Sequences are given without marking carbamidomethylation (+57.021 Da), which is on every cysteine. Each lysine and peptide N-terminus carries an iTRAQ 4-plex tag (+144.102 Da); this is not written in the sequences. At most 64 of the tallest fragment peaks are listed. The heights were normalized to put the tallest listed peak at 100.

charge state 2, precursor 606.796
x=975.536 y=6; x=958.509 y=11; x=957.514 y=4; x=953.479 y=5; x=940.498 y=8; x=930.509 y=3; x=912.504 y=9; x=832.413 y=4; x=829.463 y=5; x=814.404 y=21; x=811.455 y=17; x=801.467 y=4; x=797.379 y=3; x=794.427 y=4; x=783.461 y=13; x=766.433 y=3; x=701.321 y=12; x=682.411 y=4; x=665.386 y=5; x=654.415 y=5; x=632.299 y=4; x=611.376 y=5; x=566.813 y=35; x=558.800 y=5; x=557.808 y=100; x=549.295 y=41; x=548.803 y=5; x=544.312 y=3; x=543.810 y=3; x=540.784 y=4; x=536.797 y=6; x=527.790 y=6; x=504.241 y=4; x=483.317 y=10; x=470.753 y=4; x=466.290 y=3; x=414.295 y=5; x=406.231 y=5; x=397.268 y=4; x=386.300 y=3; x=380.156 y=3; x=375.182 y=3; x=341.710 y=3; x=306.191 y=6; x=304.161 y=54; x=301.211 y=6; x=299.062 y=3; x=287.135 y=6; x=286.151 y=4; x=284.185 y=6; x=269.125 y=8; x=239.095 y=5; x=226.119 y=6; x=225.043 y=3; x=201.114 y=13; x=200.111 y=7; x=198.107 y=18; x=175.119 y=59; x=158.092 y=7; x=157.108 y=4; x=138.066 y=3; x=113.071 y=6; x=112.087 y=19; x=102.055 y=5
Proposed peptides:
1. RLS(+79.97)QAEER: 0.99
Chemical formula: C43[13C]3H82N16[15N]O19P | Calculated mass: 1211.5782 Da | Intensity explained: 58% | Protein match: Sodium channel and clathrin linker 1 (Sclt1, G5E861) | Measured neutral mass: 1211.577 Da | Order not fixed by the main ion series: A5-E6
Annotated peaks: 102.06 = imm E | 112.09 = imm R-NH3 | 157.11 = y1-H2O | 158.09 = y1-NH3 | 175.12 = y1 | 286.15 = y2-H2O | 287.14 = y2-NH3 | 301.21 = b1 | 304.16 = y2 | 306.19 = b4-H3PO4 2+ | 341.71 = b5-H3PO4 2+ | 386.30 = a2 | 397.27 = b2-NH3 | 406.23 = b6-H3PO4 2+ | 414.30 = b2 | 470.75 = b7-H3PO4 2+ | 483.32 = b3-H3PO4 | 504.24 = y4 | 557.81 = precursor-H3PO4 2+ | 611.38 = b4-H3PO4 | 632.30 = y5 | 682.41 = b5-H3PO4 | 701.32 = y6-H3PO4 | 811.46 = b6-H3PO4 | 814.40 = y7-H3PO4 | 940.50 = b7-H3PO4

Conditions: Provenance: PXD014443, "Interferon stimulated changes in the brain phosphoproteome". Biological source: Mus musculus. The sample: material: primary astrocytes; extract: singly phosphorylated peptides; fraction: 2. Enzyme: trypsin. Spectra were acquired on Q Exactive.